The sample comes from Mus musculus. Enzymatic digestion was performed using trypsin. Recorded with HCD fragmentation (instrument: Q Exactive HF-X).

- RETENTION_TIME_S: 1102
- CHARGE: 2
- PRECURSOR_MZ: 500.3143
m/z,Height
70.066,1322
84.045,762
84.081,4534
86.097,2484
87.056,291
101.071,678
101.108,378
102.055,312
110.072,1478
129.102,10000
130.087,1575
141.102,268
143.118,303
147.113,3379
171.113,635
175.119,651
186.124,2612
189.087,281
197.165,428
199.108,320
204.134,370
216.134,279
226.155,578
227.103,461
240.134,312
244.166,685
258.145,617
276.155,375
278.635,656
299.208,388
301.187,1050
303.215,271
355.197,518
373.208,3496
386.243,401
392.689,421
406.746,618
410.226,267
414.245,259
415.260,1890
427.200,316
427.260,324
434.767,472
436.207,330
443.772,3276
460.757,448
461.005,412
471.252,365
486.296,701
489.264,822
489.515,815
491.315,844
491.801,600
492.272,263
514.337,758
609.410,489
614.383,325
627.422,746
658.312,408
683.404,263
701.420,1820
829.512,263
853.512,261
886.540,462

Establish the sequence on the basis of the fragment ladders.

Converting the precursor at m/z 500.3143 (2+) to neutral mass gives 998.614 Da.

y ions in order from the C-terminus, measured from water plus a proton (19.018):
y1 147.113: +128.095 = K
y2 276.155: +129.042 = E
y3 373.208: +97.053 = P
y4 486.296: +113.088 = L/I
y5 614.383: +128.087 = K
y6 701.420: +87.037 = S
y7 829.512: +128.092 = K
y8 886.540: +57.028 = G
From the end of the y ladder to the whole peptide (MH+): 113.08 = L/I

b ladder as read from the N-terminus, with a proton (1.007) as the base:
b2 171.113: +170.106 = perhaps A + V, or G + L/I (order unknown)
b3 299.208: +128.095 = K
b4 386.243: +87.035 = S
b5 514.337: +128.094 = K
b6 627.422: +113.085 = L/I
b8 853.512: +226.090 = perhaps E + P (order unknown)
Delta mass, final b ion to full peptide (MH+ minus water): 128.10 = K

For the matched peptide, LGKSKLPEK, the calculated mass is 998.612 Da. Telling L from I takes more than these masses.

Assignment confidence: firm
Interpreted peaks: 129.102 (y_1-H2O), 84.081 (K-NH3 immonium), 373.208 (y_3), 147.113 (y_1), 443.772 (y_8++), 186.124 (internal GK), 86.097 (L/I immonium), 415.260 (y_7++), 701.420 (y_6), 130.087 (y_1-NH3), 70.066 (P immonium), 491.315 (prec-H2O++), 84.045 (E-H2O immonium), 514.337 (b_5), 627.422 (b_6), 486.296 (y_4), 171.113 (b_2), 406.746 (y_7-NH3++), 258.145 (y_2-H2O), 491.801 (prec-NH3++), 355.197 (y_3-H2O), 609.410 (b_6-H2O), 434.767 (y_8-H2O++), 886.540 (y_8), 227.103 (internal PE), 386.243 (b_4), 299.208 (b_3), 101.108 (K immonium), 276.155 (y_2), 614.383 (y_5), 427.260 (b_8++), 199.108 (internal PE-CO), 102.055 (E immonium), 143.118 (a_2), 216.134 (internal KS), 829.512 (y_7), 683.404 (y_6-H2O), 853.512 (b_8)